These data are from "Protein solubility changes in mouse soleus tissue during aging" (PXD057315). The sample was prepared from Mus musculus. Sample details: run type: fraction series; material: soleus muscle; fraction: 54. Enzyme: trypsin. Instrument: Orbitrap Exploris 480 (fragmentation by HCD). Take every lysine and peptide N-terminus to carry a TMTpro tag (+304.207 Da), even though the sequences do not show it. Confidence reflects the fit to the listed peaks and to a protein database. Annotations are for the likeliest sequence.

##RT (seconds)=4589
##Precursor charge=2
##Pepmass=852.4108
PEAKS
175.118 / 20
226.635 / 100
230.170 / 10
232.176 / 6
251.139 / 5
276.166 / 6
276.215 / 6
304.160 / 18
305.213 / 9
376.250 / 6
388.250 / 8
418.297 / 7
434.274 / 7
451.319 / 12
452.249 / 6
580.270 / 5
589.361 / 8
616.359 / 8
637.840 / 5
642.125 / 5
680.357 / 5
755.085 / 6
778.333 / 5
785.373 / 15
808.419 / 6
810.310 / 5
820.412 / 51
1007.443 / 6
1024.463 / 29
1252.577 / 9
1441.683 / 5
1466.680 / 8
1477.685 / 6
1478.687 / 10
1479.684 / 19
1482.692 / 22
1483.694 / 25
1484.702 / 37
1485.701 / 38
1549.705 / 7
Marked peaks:
175.118: y1 +R
304.160: y2 +E
580.270: y4 +FE
1024.463: y8
1252.577: y10 +LD
452.249: b1 +M[Oxidation]
680.357: b3 +LD
808.419: b4 +Q
778.333: y6-17
1007.443: y8-17
616.359: b3-64
820.412: precursor-64^2
305.213: intact tag
Proposed sequence: M[Oxidation]LDQTTNFEER, probability 99%
Precursor error: -5.1 ppm
Bonds covered: 6 of 10
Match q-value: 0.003
Source protein: Smoothelin (Smtn, Q921U8)
Position in protein: 593-603
Organism: Mus musculus
Stretches of unproven order: L2-D3, T5-N7, F8-E9